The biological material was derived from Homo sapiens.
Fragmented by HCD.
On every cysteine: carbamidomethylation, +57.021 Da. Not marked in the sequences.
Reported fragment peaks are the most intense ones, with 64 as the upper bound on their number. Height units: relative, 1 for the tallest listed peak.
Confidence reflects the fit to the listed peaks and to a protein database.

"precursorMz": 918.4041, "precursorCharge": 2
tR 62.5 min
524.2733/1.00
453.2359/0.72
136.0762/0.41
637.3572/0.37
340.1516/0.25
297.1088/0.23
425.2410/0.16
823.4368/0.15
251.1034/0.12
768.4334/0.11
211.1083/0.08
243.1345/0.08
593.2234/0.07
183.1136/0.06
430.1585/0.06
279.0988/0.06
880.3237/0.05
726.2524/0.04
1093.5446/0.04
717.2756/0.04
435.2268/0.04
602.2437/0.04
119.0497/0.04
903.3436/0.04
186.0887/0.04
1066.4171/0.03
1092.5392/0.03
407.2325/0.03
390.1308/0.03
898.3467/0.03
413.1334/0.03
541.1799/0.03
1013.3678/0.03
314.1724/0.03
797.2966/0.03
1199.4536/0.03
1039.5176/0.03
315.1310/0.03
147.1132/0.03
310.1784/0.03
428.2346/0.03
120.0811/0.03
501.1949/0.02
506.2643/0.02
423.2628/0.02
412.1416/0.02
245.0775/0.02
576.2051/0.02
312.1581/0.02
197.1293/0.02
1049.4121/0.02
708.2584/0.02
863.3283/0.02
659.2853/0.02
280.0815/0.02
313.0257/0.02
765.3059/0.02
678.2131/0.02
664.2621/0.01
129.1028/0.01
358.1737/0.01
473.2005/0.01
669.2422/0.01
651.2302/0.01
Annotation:
136.0762	imm. Y
183.1136	a2
186.0887	internal-GQ
211.1083	b2
243.1345	internal-EL
245.0775	internal-ED
279.0988	y2-H2O
297.1088	y2
312.1581	a3
314.1724	internal-ELA
315.1310	internal-GQE
340.1516	b3
358.1737	internal-TAGQ
425.2410	a4
430.1585	internal-GQED
435.2268	b4-H2O
453.2359	b4
506.2643	b5-H2O
524.2733	b5
541.1799	y4
637.3572	b6
651.2302	y5-H2O
669.2422	y5
797.2966	y7
823.4368	b7
898.3467	y8
1013.3678	y9
1039.5176	b9
1092.5392	b10-H2O
1093.5446	b10-H2O isotope
1199.4536	y10
Hits:
#1 [Gln->pyro-Glu]-QVELALWDTAGQEDYD, 0.99
Theoretical neutral mass: 1834.7897 Da
Error: +2.1 ppm
Matched intensity: 79%
Bond coverage: 11 of 15
Precursor neutral mass: 1834.794 Da
Stretches of unproven order: Q1-V2, A10-G11, E13-D14, Y15-D16